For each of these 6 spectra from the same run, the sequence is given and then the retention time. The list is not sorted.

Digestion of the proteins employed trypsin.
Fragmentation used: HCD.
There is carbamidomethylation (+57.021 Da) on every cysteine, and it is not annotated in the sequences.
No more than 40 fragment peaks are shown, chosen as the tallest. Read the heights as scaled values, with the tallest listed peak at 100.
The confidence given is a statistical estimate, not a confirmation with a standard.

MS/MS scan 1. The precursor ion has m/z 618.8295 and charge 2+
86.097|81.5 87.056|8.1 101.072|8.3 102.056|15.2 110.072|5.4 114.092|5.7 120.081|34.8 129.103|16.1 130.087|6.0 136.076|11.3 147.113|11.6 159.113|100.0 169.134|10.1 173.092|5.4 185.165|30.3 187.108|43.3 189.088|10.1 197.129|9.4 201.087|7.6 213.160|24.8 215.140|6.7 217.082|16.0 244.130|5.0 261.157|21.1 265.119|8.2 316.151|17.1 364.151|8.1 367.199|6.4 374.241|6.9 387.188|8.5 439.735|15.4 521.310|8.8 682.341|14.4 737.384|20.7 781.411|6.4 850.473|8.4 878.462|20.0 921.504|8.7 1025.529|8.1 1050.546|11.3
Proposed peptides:
  SVEALSEFINK: 0.99
Interpreted peaks: 86.097: L/I immonium; 87.056: N immonium; 102.056: E immonium; 120.081: F immonium; 129.103: y1-H2O; 130.087: y1-NH3; 147.113: y1; 159.113: a2; 173.092: internal EA-CO; 187.108: b2; 189.088: internal SE-CO; 201.087: internal EA; 217.082: internal SE; 244.130: y2-NH3; 261.157: y2; 316.151: b3; 364.151: internal SEF; 374.241: y3; 387.188: b4; 521.310: y4; 737.384: y6; 850.473: y7; 921.504: y8; 1050.546: y9
Recorded at 51.2 min

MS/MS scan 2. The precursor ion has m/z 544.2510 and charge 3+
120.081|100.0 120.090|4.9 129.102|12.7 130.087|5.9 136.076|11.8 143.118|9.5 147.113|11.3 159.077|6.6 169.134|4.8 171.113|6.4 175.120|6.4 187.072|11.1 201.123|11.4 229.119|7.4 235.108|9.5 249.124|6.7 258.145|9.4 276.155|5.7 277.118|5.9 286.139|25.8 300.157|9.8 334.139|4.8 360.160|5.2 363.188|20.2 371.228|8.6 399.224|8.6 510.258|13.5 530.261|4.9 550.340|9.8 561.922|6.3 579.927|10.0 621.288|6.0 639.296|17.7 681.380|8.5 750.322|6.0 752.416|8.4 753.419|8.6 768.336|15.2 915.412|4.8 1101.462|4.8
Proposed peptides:
  VADLMADFEEFSEK: 0.99
Interpreted peaks: 120.081: F immonium; 129.102: y1-H2O; 130.087: y1-NH3; 143.118: a2; 147.113: y1; 159.077: internal AD-CO; 171.113: b2; 187.072: internal AD; 201.123: internal DL-CO; 229.119: internal DL; 235.108: internal FS; 249.124: internal FE-CO; 258.145: a3; 276.155: y2; 277.118: internal FE; 286.139: b3; 300.157: internal ADL; 334.139: internal ADF; 360.160: internal DLM; 363.188: y3; 371.228: a4; 399.224: b4; 510.258: y4; 530.261: b5; 621.288: y5-H2O; 639.296: y5; 750.322: y6-H2O; 768.336: y6; 915.412: y7; 1101.462: y9
Recorded at 73.3 min

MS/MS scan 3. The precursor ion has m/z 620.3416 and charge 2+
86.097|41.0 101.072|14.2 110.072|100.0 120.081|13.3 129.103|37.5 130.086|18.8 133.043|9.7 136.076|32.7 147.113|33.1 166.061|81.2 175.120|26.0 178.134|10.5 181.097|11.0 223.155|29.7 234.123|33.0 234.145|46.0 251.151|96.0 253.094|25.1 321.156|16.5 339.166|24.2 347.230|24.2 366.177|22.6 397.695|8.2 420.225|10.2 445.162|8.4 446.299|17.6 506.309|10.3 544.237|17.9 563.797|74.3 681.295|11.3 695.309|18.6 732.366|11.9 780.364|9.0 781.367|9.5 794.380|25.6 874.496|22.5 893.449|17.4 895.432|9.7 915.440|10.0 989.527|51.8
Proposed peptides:
  IHDSGANVVLSK: 0.99
Interpreted peaks: 86.097: L/I immonium; 110.072: H immonium; 129.103: y1-H2O; 130.086: y1-NH3; 147.113: y1; 223.155: a2; 234.145: y2; 251.151: b2; 253.094: internal HD; 347.230: y3; 366.177: b3; 397.695: b8²⁺; 446.299: y4; 563.797: y11²⁺; 695.309: b7; 794.380: b8; 874.496: y9; 893.449: b9; 989.527: y10
Recorded at 16.8 min

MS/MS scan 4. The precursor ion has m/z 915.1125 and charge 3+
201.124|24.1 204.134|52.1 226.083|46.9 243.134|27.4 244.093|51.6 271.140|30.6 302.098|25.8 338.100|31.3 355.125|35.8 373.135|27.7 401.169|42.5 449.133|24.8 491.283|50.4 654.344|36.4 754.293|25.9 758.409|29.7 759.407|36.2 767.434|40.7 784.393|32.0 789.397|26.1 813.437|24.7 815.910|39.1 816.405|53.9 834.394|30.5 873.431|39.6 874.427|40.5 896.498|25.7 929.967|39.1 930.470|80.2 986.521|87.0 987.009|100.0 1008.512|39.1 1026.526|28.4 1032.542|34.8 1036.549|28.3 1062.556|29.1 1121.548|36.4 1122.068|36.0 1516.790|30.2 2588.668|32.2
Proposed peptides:
  ENEEGNVLLDDGAQNLHQLYSSLGK: 0.99
Interpreted peaks: 201.124: internal SL; 204.134: y2; 226.083: b2-H2O; 244.093: b2; 271.140: internal GNV; 355.125: b3-H2O; 373.135: b3; 401.169: internal LDDG; 491.283: y5; 654.344: y6; 754.293: b7-H2O; 758.409: y14²⁺; 767.434: y7; 815.910: y15²⁺; 816.405: y15²⁺ 13C; 873.431: y16²⁺; 929.967: y17²⁺; 930.470: y17²⁺ 13C; 986.521: y18²⁺; 1032.542: y9
Recorded at 74.1 min

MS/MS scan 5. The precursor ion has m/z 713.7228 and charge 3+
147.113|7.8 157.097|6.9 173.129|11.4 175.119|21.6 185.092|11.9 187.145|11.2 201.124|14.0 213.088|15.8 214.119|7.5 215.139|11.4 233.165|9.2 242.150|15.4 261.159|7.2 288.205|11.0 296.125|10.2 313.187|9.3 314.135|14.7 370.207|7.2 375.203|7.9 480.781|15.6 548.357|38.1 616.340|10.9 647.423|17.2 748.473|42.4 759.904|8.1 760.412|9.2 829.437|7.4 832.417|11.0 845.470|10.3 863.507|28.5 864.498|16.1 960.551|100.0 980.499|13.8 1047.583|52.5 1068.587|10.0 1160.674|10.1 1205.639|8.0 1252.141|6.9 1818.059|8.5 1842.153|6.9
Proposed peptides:
  LQQFVSEFLSPDTVFILR: 0.99
Interpreted peaks: 157.097: internal SP-CO; 173.129: internal LS-CO; 175.119: y1; 185.092: internal SP; 201.124: internal LS; 213.088: internal PD; 233.165: internal FL-CO; 242.150: b2; 261.159: internal FL; 288.205: y2; 296.125: internal PDT-H2O; 314.135: internal PDT; 370.207: b3; 375.203: internal QFV; 480.781: y8²⁺; 548.357: y4; 616.340: b5; 647.423: y5; 748.473: y6; 832.417: b7; 863.507: y7; 960.551: y8; 1047.583: y9; 1160.674: y10
Recorded at 86.9 min

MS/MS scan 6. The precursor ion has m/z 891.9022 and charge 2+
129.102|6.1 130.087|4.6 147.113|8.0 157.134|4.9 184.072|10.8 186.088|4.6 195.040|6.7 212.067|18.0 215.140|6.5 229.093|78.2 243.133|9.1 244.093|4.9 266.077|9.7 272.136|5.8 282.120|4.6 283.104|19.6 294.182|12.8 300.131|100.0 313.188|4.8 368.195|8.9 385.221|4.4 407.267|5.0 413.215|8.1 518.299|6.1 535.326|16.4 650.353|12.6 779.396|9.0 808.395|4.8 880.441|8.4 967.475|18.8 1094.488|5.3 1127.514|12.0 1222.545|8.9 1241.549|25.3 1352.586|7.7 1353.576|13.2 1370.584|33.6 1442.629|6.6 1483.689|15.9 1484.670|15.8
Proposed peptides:
  NNAIENCSTEDQLFK: 0.99
Interpreted peaks: 129.102: y1-H2O; 130.087: y1-NH3; 147.113: y1; 186.088: internal NA; 212.067: b2-NH3; 229.093: b2; 244.093: internal EN; 272.136: a3; 282.120: b3-H2O; 283.104: b3-NH3; 294.182: y2; 300.131: b3; 385.221: a4; 407.267: y3; 413.215: b4; 518.299: y4-NH3; 535.326: y4; 650.353: y5; 779.396: y6; 880.441: y7; 967.475: y8; 1127.514: y9; 1241.549: y10; 1352.586: y11-H2O; 1353.576: y11-NH3; 1370.584: y11; 1483.689: y12
Probable co-eluting peptide: ELVGYGANGDNIYQDR/2 at m/z 892.42, with 243.133: b2; 808.395: y6; 1094.488: y9; 1222.545: y11; 1442.629: y13
Recorded at 39.8 min